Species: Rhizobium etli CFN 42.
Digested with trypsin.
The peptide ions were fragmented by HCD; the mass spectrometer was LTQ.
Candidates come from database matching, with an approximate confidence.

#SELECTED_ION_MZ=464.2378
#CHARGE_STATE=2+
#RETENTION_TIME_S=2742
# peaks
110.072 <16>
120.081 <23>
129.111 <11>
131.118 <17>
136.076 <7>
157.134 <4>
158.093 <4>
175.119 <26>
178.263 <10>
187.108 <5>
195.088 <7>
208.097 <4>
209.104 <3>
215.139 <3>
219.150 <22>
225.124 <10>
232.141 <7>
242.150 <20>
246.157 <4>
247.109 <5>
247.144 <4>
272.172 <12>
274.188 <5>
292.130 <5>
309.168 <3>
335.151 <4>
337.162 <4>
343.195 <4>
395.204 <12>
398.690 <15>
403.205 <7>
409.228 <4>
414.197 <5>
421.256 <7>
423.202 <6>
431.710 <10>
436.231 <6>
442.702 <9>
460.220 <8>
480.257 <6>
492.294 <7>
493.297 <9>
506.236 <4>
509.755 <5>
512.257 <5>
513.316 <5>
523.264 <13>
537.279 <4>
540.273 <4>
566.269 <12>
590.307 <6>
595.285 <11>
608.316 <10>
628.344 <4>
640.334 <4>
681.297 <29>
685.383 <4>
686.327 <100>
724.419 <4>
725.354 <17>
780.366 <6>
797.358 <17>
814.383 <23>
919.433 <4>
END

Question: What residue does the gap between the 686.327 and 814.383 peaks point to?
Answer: Observed 128.056, residue mass 128.059, matched to glutamine (Q).

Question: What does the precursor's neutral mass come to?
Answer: Neutral mass = 2 × (m/z − 1.00728) = 926.461 Da.

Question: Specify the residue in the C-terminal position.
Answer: It is arginine (R).

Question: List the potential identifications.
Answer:
* IQYQYGR (confidence 99%)

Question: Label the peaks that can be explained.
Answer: Y immonium = 136.08 | y1-17 = 158.09 | y1 = 175.12 | b2-17 = 225.12 | y2 = 232.14 | b2 = 242.15 | y5-17^2 = 335.15 | y3 = 395.20 | y4-17 = 506.24 | y4 = 523.26 | y5 = 686.33 | y6-17 = 797.36 | y6 = 814.38

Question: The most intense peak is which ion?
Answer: m/z 686.327 is labelled y5, which refers to the last 5 residues (YQYGR), charge 1+.